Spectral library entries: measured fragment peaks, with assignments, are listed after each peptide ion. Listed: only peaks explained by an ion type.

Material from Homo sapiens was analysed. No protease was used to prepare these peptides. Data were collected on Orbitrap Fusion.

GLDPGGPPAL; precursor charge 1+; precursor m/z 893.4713
155.081	6% internal-PG
169.096	3% internal-PA
195.112	2% internal-PP
203.138	2% y2
212.102	4% internal-PGG
266.150	4% internal-PPA
286.138	3% b3
300.191	18% y3
309.155	6% internal-PGGP
323.170	5% internal-GPPA
327.129	4% internal-DPGG
383.193	3% b4
397.244	100% y4
406.209	3% internal-PGGPP
422.203	5% b5-H2O
440.213	3% b5
454.265	6% y5
477.245	14% internal-PGGPPA
497.234	8% b6
566.292	3% a7
594.286	9% b7
608.339	35% y7
762.377	5% b9
875.456	4% prec-H2O
Certainty: confident